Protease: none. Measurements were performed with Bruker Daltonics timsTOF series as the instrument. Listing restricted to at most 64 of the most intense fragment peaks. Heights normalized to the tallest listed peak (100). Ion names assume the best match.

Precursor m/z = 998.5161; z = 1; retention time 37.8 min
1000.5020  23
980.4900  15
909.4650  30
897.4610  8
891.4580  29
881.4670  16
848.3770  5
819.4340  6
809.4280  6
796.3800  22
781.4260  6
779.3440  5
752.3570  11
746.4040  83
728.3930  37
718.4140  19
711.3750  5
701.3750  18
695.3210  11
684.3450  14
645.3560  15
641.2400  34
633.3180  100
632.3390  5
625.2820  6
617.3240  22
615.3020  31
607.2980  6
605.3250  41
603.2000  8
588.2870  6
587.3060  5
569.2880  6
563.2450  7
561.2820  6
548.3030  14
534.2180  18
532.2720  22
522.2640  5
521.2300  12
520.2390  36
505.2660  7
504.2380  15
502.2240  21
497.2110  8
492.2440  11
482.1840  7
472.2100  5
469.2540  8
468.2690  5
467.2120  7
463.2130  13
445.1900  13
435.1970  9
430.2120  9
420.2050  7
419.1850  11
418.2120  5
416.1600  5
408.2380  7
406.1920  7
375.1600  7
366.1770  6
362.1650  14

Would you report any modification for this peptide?
No, nothing to report.

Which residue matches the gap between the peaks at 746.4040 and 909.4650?
Here the gap is 163.0610, a match for tyrosine (Y) with its residue mass of 163.0633.

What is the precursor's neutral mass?
The calculation (m/z − 1.00728) × 1 returns 997.509 Da.

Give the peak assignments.
633.3180 = b6; 746.4040 = b7; 605.3250 = a6; 728.3930 = b7-H2O; 520.2390 = b5; 615.3020 = b6-H2O; 909.4650 = b8; 891.4580 = b8-H2O; 532.2720 = int. PYTGI; 502.2240 = b5-H2O; 718.4140 = a7; 881.4670 = a8; 980.4900 = precursor-H2O; 645.3560 = int. PYTGIL; 362.1650 = b3; 463.2130 = b4; 419.1850 = int. PYTG; 492.2440 = a5; 897.4610 = y8

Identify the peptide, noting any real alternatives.
TPYTGILYA
Assignment confidence: confident
Alternatives: none

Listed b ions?
b3, b4, b5, b6, b7 and b8.

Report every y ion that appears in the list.
y8.

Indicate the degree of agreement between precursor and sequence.
The m/z should be 998.5193 in theory, so the error is -3.2 ppm.